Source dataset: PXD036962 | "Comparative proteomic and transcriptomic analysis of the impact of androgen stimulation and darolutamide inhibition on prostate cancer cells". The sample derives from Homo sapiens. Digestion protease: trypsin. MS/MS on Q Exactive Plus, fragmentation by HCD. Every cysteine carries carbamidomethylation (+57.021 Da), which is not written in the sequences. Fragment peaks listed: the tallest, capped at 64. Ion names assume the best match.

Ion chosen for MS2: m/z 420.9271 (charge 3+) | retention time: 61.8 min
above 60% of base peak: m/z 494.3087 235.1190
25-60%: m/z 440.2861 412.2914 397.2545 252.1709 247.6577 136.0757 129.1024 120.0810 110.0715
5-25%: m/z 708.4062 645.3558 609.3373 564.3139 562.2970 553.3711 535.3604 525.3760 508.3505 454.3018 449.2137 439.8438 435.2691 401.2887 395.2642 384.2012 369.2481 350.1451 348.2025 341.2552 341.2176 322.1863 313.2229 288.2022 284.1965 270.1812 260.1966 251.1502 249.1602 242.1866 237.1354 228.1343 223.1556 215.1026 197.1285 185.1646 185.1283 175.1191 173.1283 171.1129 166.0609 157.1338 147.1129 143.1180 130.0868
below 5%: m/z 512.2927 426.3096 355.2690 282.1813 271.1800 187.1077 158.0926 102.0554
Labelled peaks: 147.1129 y(1), 260.1966 y(2), 397.2545 y(3), 494.3087 y(4), 247.6577 y(4)++, 609.3373 y(5), 708.4062 y(6), 270.1812 b(2), 369.2481 b(3), 185.1283 b(3)++, 440.2861 b(4), 553.3711 b(5), 130.0868 y(1)-NH3, 252.1709 b(2)-H2O, 535.3604 b(5)-H2O, 129.1024 a(1), 242.1866 a(2), 341.2552 a(3), 412.2914 a(4), 525.3760 a(5), 143.1180 int VA-CO, 171.1129 int VA, 187.1077 int VD-CO, 215.1026 int VD, 223.1556 int HI-CO, 235.1190 int PH, 251.1502 int HI, 284.1965 int LVA, 348.2025 int PHI, 350.1451 int DPH, 449.2137 int VDPH, 110.0715 imm H
Plausible peptides:
  [Formyl]-KLVAIVDPHIK (0.65)
  another sequence or form (0.35)